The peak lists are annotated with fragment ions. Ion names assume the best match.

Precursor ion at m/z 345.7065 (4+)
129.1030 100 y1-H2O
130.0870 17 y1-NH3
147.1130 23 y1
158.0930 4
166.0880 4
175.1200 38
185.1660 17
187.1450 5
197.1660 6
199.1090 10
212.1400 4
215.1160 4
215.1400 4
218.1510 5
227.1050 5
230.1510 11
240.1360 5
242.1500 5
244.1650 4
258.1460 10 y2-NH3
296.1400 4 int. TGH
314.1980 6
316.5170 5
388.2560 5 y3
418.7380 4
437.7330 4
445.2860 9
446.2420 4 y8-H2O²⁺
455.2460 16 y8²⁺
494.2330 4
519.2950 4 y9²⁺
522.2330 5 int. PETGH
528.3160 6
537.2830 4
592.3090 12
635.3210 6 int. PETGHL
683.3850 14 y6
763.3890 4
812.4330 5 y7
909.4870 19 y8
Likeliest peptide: KLTKPETGHLQK
Confidence in the match: 98%
Molecular formula: C61H106N18O18; Calculated mass: 1378.7932 Da; Precursor error: +2.6 ppm; Explained intensity: 55%; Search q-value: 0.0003; Observed mass: 1378.797 Da; Stretches of unproven order: K1-T3, T7-H9, L10-Q11

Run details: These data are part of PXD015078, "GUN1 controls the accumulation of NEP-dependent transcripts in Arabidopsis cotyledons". Material from Arabidopsis thaliana was analysed. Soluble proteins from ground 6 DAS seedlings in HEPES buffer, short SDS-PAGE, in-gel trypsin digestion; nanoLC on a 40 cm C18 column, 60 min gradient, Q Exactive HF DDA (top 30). Sample conditions: strain: Col-0; genotype: wild type; material: seedlings (cotyledons); treatment: none (no lincomycin); time: 6 days after sowing; extract: soluble protein fraction. Digestion of the proteins employed trypsin.